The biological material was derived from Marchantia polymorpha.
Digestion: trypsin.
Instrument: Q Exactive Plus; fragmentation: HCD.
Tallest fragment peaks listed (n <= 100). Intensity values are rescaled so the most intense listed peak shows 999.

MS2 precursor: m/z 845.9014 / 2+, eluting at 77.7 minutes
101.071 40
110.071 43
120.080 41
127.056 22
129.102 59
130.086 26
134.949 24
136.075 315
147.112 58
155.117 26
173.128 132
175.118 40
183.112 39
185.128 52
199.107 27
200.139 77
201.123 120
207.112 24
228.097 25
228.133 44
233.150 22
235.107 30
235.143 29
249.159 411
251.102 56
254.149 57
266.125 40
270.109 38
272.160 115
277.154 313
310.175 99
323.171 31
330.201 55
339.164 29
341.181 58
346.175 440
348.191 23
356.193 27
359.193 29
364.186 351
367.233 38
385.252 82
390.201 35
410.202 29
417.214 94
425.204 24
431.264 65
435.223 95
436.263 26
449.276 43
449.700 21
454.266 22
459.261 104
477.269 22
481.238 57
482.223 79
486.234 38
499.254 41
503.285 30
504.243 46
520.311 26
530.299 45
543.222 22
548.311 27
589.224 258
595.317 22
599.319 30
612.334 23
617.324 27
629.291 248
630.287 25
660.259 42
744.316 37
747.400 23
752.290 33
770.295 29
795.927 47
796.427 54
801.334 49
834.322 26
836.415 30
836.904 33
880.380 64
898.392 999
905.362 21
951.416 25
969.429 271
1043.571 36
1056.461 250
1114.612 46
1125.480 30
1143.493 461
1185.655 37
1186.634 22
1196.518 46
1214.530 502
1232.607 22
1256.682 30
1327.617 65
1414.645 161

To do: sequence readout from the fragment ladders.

The uncharged mass of the precursor at m/z 845.9014 (2+) is 1689.788 Da.

y series read C-terminus first; origin at water plus a proton (19.018):
y1 147.112: +128.094 = K
y2 310.175: +163.063 = Y
y3 425.204: +115.029 = D
y4 482.223: +57.019 = G
y5 629.291: +147.068 = F
y6 744.316: +115.025 = D
y7 801.334: +57.018 = G
y8 898.392: +97.058 = P
y9 969.429: +71.037 = A
y10 1056.461: +87.032 = S
y11 1143.493: +87.032 = S
y12 1214.530: +71.037 = A
y13 1327.617: +113.087 = L/I
y14 1414.645: +87.028 = S
Between the last y ion and the whole peptide (MH+): 276.15 = tentatively L/I + Y, order unknown

Starting from a proton (1.007), the b series reads from the N-terminus:
b2 277.154: +276.147 = tentatively L/I + Y, order unknown
b3 364.186: +87.032 = S
b4 477.269: +113.083 = L/I
b5 548.311: +71.042 = A

These singly charged ions give only part of the sequence: [276.147]SLASSAPGDFGDYK. I and L are not distinguished.

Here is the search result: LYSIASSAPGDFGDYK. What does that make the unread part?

The gap of 276.147 is LY, calculated 276.147.
The peptide's calculated mass is 1689.789 Da.

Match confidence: confident, 99%
What each peak is:
147.112  y1
310.175  y2
425.204  y3
482.223  y4
629.291  y5
744.316  y6
801.334  y7
898.392  y8
449.700  y8++
969.429  y9
1056.461  y10
1143.493  y11
1214.530  y12
1327.617  y13
1414.645  y14
277.154  b2
364.186  b3
477.269  b4
548.311  b5
129.102  y1-H2O
130.086  y1-NH3
880.380  y8-H2O
951.416  y9-H2O
1125.480  y11-H2O
1196.518  y12-H2O
346.175  b3-H2O
459.261  b4-H2O
530.299  b5-H2O
617.324  b6-H2O
249.159  a2
449.276  a4
520.311  a5
173.128  internal SI-CO
183.112  internal SI-H2O
185.128  internal IA
201.123  internal SI
251.102  internal YS
254.149  internal SIA-H2O
270.109  internal PGD
272.160  internal SIA
359.193  internal SIAS
435.223  internal YSIA
589.224  internal PGDFGD
120.080  imm. F
136.075  imm. Y
Probably mixed in: SFAQAAATEETVVPLR/2 at m/z 845.45, with y1 175.118, b2 235.107, y3 385.252, y9 1043.571, y10 1114.612, y12 1256.682